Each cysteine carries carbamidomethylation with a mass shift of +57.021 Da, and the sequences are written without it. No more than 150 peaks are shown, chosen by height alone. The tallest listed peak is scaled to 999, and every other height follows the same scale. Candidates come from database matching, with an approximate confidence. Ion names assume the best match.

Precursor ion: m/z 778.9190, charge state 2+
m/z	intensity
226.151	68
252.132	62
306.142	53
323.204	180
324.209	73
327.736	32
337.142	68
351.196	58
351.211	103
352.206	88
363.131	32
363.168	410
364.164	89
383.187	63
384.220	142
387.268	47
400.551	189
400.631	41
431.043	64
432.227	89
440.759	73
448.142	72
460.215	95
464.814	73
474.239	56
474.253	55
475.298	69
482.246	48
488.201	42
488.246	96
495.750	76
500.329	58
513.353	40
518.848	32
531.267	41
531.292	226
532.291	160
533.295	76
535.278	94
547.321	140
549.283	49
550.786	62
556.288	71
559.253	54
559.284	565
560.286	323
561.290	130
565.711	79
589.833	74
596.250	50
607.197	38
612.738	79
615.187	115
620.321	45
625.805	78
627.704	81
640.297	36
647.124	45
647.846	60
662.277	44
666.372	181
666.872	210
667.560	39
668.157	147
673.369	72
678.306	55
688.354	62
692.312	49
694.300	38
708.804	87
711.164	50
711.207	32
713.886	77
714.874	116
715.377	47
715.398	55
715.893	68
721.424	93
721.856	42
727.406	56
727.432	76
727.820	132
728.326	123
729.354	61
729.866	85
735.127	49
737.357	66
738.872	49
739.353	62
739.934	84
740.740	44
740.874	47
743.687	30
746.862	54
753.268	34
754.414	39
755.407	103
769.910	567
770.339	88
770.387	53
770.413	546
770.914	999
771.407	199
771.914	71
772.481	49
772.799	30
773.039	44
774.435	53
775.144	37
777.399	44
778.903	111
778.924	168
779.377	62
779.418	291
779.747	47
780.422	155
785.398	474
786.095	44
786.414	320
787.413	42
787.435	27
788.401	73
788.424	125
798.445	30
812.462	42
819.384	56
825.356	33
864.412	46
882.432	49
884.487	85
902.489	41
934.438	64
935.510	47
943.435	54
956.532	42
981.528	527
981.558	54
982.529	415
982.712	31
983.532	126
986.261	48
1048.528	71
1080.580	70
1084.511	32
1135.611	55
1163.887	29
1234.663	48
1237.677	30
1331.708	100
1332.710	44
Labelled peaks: 488.246 (y4+) | 688.354 (y6+ +SL) | 785.398 (y7+ +P) | 884.487 (y8+ +V) | 981.528 (y9+ +P) | 1080.580 (y10+ +V) | 1234.663 (y12+ +GP) | 1331.708 (y13+ +P) | 666.372 (y13++) | 673.369 (b7+) | 956.532 (b10+ +VPS) | 306.142 (b3-NH3+) | 363.168 (b4-NH3+) | 460.215 (b5-NH3+) | 559.284 (b6-NH3+) | 754.414 (b8-H2O+) | 755.407 (b8-NH3+) | 769.910 (precursor-H2O++) | 778.924 (precursor++) | 252.132 (int(PPG)) | 547.321 (int(PGPVPV)) | 560.286 (b6-NH3+ iso1) | 561.290 (b6-NH3+ iso2) | 666.872 (y13++ iso1) | 770.413 (precursor-H2O++ iso1) | 770.914 (precursor-H2O++ iso2) | 779.418 (precursor++ iso1) | 982.529 (y9+ iso1) | 983.532 (y9+ iso2) | 1332.710 (y13+ iso1)
Matches: {"QPPGPVPVPSLPSER": "90%"}
Mods: none; Calculated mass: 1555.8358 Da; Precursor mass error: -8.0 ppm; Intensity explained: 46%; Bonds covered: 9 of 14; Source protein: ARF GTPase-activating protein GIT1 (Git1, Q9Z272); Location: 482-496; Taxon: Rattus norvegicus; Residues the ladder does not order: Q1-P2, G4-P5, P12-R15

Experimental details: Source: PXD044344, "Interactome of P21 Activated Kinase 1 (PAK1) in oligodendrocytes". In terms of species, the sample is from Rattus norvegicus. Conditions of this sample: material: primary oligodendrocyte culture cells; treatment: anti-PAK1 immunoprecipitation; time: 4 days in vitro; extract: PAK1 immunoprecipitate, in-gel trypsin digest. Digestion protease: trypsin. Instrument of acquisition: timsTOF Pro.